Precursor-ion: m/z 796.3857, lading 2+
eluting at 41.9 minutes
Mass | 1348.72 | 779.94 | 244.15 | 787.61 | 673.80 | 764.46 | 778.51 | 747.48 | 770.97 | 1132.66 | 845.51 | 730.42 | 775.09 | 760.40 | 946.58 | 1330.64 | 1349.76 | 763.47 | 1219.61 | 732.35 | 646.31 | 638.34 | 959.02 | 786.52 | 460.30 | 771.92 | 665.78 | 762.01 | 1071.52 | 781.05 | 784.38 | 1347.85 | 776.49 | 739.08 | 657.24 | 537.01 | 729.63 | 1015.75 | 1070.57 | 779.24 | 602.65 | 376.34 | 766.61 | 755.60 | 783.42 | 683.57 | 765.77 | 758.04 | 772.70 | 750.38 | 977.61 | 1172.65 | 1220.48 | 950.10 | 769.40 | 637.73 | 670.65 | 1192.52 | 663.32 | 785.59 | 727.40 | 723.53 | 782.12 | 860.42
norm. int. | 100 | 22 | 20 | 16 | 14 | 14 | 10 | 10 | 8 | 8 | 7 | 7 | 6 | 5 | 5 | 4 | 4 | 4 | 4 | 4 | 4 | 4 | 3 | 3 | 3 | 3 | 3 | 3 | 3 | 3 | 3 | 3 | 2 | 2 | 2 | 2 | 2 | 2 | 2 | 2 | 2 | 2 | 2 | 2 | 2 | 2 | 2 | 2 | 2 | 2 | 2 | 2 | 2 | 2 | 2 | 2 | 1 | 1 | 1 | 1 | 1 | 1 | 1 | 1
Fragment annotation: y2 244.15 | y4 460.30 | y6 646.31 | y7-NH3 730.42 | b5 732.35 | y7 747.48 | prec-H2O^2 787.61 | b6 845.51 | b7 946.58 | b9 1132.66 | b10 1219.61 | b10+i 1220.48 | b11-H2O 1330.64 | b11 1348.72 | b11+i 1349.76
Interpretation: (tmt)-VDNSSLTGESEPQ
How sure: almost certain, 99%
Calculated monoisotopic mass: 1590.7576 Da | Precursor error: -0.5 ppm | Bonds covered: 6 of 12 | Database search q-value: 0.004 | Neutral mass: 1590.757 Da | Specificity: one end was not made by the enzyme | Order not fixed by the main ion series: V1-S5, G8-E9, P12-Q13

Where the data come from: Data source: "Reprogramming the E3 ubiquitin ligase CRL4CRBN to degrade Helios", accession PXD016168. Species: Homo sapiens. Sample details: run type: fraction series; strain: Jurkat; material: cells; health: T-cell acute lymphoblastic leukemia cell line; time: 4 hours; tmt channels: vehicle (DMSO) x3, ALV1 1 µM, ALV2 1 µM; fraction: 23. The peptides come from proteins digested with trypsin. Acquired on Orbitrap Fusion Lumos with CID. The fragment scans are low resolution (about ±0.5 m/z).